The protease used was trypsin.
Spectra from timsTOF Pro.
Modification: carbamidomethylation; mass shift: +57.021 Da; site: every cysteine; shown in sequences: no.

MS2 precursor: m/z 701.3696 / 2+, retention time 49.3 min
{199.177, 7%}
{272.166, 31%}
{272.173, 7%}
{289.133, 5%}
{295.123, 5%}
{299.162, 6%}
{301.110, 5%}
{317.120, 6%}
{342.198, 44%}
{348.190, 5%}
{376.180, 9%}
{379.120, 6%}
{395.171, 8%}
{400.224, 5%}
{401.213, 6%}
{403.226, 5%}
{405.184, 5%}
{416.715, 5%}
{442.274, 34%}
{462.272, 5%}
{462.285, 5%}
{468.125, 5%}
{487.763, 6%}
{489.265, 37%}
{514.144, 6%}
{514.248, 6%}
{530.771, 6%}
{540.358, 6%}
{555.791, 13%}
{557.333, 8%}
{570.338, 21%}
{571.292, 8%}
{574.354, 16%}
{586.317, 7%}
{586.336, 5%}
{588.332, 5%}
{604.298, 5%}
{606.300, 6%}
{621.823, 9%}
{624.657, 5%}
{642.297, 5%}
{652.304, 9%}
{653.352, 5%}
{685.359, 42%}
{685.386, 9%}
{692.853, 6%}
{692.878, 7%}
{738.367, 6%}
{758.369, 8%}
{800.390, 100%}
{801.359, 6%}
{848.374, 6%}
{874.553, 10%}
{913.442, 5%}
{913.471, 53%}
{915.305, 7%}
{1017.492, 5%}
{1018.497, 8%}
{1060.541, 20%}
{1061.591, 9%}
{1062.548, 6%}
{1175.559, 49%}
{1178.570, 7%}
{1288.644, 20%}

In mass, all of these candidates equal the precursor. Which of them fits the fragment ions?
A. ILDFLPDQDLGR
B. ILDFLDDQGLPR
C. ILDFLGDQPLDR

B, that is, ILDFLDDQGLPR. Number of matched b and y ions: 8 for A, 13 for B and 9 for C.

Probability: 0.99
Peak annotations: 272.173 -> y2, 442.274 -> y4, 570.338 -> y5, 685.359 -> y6, 800.390 -> y7, 913.471 -> y8, 1060.541 -> y9, 530.771 -> y9²⁺, 1175.559 -> y10, 1288.644 -> y11, 342.198 -> b3, 489.265 -> b4, 1017.492 -> b9, 199.177 -> a2, 692.853 -> precursor-NH3²⁺, 301.110 -> internal DQG